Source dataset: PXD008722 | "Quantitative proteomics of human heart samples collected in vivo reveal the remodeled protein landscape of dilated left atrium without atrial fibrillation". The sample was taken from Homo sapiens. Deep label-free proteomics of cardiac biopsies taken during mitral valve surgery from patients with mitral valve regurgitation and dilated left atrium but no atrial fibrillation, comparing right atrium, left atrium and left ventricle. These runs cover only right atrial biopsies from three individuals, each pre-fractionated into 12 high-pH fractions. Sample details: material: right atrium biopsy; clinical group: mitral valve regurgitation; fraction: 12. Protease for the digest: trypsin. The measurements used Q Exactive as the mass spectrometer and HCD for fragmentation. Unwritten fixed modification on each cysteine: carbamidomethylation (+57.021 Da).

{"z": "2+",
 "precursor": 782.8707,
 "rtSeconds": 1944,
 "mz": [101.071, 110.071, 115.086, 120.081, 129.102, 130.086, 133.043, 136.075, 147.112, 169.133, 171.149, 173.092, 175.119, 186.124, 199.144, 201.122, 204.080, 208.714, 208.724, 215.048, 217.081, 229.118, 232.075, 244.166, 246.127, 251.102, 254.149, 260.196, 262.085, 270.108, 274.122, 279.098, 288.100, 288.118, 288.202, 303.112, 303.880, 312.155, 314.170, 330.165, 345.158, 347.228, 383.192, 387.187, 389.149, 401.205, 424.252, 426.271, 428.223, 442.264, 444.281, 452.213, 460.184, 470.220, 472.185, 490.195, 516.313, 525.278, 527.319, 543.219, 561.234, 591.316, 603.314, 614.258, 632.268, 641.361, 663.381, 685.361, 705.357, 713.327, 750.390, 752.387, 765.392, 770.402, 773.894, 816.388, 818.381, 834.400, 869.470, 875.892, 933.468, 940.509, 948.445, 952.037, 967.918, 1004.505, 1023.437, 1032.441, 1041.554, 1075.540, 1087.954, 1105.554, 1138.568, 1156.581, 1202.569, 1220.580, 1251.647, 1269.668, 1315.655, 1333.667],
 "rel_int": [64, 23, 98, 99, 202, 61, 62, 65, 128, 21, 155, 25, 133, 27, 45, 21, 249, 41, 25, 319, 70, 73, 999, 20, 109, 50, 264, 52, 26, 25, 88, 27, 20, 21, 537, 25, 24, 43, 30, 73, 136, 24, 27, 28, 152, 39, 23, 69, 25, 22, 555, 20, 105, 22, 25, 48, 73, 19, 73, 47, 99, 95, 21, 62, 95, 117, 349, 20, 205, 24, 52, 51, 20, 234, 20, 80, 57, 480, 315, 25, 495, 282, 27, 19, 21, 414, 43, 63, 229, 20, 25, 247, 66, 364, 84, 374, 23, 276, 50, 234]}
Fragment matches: y(1) (147.11); y(2) (260.20); y(3) (347.23); y(4) (444.28); y(5) (591.32); y(6) (705.36); y(7) (834.40); y(8) (933.47); y(9) (1004.51); y(10) (1105.55); y(11) (1220.58); y(12) (1333.67); b(2) (232.08); b(3) (345.16); b(4) (460.18); b(5) (561.23); b(6) (632.27); y(1)-H2O (129.10); y(1)-NH3 (130.09); y(4)-H2O (426.27); y(5)-CH4SO (527.32); y(6)-CH4SO (641.36); y(7)-CH4SO (770.40); y(7)-H2O (816.39); y(8)-CH4SO (869.47); y(9)-CH4SO (940.51); y(10)-CH4SO (1041.55); y(11)-CH4SO (1156.58); y(11)-H2O (1202.57); y(12)-CH4SO (1269.67); y(12)-H2O (1315.66); b(5)-H2O (543.22); b(6)-H2O (614.26); b(7)-H2O (713.33); a(2) (204.08); internal TA (173.09); internal SL (201.12); internal DT (217.08); internal LD (229.12); internal CL-CO (246.13); internal NM(ox) (262.09); internal DTA-H2O (270.11); internal CL (274.12); internal DTA (288.12); internal LDT-H2O (312.16); internal LDT (330.17); internal DTAV (387.19); internal CLD (389.15); internal LDTA (401.21); internal CLDT (490.20); C(cam) immonium (133.04)
Top candidate: ACLDTAVENM(ox)PSLK
Confidence in the match: firm
Modified residues: oxidation on M10; Formula: C64H109N17O24S2; Precursor mass error: -0.3 ppm; Bond coverage: 12 of 13; Protein: Fatty acid synthase (FASN, P49327); Protein positions: 1226-1239; Species: Homo sapiens; Precursor neutral mass: 1563.727 Da